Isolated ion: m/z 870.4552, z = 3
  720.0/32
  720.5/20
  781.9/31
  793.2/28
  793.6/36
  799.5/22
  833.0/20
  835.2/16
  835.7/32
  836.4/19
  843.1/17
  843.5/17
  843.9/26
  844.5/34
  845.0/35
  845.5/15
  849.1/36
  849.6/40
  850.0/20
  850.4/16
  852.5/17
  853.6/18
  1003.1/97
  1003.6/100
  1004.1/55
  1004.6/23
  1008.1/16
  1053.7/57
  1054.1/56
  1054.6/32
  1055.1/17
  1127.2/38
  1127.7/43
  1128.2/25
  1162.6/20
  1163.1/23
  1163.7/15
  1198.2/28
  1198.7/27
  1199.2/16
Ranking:
- LTAAM[Oxidation]TPELNIPIKFEYSN[Deamidated]GVVGK: 0.70
Assignments: 720.0 (y13²⁺), 1003.1 (y18²⁺), 1053.7 (y19²⁺), 1127.2 (y20²⁺), 1162.6 (y21²⁺), 1198.2 (y22²⁺)

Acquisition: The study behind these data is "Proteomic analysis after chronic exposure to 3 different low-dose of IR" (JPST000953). Conditions of this sample: organism: Oryzias latipes; material: whole body. Digestion of the proteins employed trypsin. The fragment scans are low resolution (about ±0.5 m/z).